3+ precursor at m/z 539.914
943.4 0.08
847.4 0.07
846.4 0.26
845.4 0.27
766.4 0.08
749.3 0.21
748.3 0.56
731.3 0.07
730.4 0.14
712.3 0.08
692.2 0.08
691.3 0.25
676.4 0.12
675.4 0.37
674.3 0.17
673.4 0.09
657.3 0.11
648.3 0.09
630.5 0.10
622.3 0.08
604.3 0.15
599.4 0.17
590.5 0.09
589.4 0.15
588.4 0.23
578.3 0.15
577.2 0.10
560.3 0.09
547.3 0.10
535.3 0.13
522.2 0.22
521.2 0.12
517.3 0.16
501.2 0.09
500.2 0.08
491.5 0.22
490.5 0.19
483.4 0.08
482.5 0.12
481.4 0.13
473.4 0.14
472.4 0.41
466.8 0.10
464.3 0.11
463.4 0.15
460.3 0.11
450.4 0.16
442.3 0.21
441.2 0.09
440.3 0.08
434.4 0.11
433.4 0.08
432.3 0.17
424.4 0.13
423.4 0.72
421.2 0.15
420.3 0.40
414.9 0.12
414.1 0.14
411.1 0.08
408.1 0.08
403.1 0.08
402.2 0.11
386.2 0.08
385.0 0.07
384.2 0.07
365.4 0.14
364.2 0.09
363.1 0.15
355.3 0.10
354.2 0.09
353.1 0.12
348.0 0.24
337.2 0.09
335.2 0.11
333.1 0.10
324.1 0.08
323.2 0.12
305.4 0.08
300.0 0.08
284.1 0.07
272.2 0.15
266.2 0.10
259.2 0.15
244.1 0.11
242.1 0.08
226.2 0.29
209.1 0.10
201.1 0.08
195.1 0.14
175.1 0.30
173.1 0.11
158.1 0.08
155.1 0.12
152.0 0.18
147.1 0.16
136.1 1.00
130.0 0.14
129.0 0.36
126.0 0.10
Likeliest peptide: KPPPPASPGS[Phospho]SDSSAR
How sure: 65%
Lower-ranked matches: KPPPPASPGSS[Phospho]DSSAR, probability 25%
Same sequence; the site is what is uncertain.
Taxon: Mus musculus | Measured neutral mass: 1616.720 Da
Peak annotations, assuming the first:
y1 175.1
y3 333.1
y5 535.3
y6 622.3
y9 943.4
y9^2+ 472.4
b2 226.2
b3 323.2
b6 588.4
b7 675.4
y6-H2O 604.3
y7-H3PO4 691.3
y8-H3PO4 748.3
y9-H3PO4 845.4
b2-NH3 209.1
b15-H3PO4^2+ 673.4
y4-H2O or b4-H2O 402.2
y4 or b4 420.3
y9-H3PO4^2+ or y8^2+ 423.4
b5 or y5-H2O 517.3
b7 M+1 676.4
y7-H3PO4 M+1 692.2
y8-H3PO4 M+1 749.3

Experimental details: The analysed material came from Mus musculus. Mass spectrometer used: Orbitrap Fusion Lumos. The fragment scans are low resolution (about ±0.5 m/z).